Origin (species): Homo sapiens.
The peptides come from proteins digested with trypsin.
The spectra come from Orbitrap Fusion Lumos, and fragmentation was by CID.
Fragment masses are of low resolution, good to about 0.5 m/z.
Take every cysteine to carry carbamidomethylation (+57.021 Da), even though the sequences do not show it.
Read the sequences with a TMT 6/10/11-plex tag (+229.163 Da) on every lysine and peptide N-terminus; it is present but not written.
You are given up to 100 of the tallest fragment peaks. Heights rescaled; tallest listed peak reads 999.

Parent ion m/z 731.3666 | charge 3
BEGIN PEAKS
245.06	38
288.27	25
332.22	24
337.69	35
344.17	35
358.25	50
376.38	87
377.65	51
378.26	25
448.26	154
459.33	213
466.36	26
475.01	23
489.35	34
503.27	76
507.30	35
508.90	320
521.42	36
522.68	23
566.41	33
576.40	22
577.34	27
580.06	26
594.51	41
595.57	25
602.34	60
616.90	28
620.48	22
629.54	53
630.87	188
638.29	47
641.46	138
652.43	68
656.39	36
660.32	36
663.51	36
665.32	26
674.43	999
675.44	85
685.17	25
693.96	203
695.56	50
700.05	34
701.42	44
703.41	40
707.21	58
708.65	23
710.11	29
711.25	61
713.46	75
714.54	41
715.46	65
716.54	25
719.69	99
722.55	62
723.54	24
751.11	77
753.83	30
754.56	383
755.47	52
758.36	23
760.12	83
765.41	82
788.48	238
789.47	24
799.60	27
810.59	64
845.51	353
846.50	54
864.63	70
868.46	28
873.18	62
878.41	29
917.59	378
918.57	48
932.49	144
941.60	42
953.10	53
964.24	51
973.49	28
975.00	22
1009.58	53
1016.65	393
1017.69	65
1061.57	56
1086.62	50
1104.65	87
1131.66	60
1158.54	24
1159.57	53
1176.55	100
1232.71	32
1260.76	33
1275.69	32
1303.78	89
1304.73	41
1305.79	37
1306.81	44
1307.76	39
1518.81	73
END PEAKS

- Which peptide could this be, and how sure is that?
  PSNILYVDESGNPECLR, near certain

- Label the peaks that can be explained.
  y2 +LR (288.27), y3 +C (448.26), y4 +E (577.34), y5 +P (674.43), y6 +N (788.48), y7 +G (845.51), y8 +S (932.49), y9 +E (1061.57), y10 +D (1176.55), y11 +V (1275.69), y12++ +Y (719.69), b4 (641.46), b5 +L (754.56), b6 +Y (917.59), b6++ (459.33), b7 +V (1016.65), b7++ (508.90), b8 +D (1131.66), b8++ (566.41), b9 +E (1260.76), b9++ (630.87), b12 +SGN (1518.81), b12++ (760.12), b16++ (1009.58), y5-H2O (656.39), b11-H2O++ (693.96), y5 13C (675.44), b5 13C (755.47), y6 13C (789.47), y7 13C (846.50), b6 13C (918.57), b7 13C (1017.69)